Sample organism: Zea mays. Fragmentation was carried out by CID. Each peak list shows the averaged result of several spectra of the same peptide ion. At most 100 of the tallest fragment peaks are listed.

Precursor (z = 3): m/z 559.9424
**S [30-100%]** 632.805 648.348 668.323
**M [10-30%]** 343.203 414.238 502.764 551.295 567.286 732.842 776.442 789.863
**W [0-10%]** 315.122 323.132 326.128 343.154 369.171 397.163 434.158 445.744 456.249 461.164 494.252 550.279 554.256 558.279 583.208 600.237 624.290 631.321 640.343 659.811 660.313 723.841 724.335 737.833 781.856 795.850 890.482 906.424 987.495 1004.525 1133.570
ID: VNEAMENNKPHAPAR (firm)
Theoretical neutral mass: 1676.8053 Da | Explained intensity: 66% | Order not fixed by the main ion series: A4-M5, P13-R15
Assigned peaks: {"648.348": "y6", "732.842": "y13^2", "789.863": "y14^2", "343.203": "y3", "567.286": "y10^2", "502.764": "y9^2", "414.238": "y4", "551.295": "y5", "776.442": "y7", "724.335": "y13-NH3^2", "723.841": "y13-H2O^2", "1004.525": "y9", "343.154": "b3", "326.128": "b3-NH3", "631.321": "y6-NH3", "397.163": "b4-NH3", "890.482": "y8", "554.256": "precursor-NH3^3", "315.122": "NEA internal", "558.279": "y10-H2O^2", "987.495": "y9-NH3", "494.252": "y9-NH3^2", "461.164": "EAME internal", "445.744": "y8^2", "1133.570": "y10"}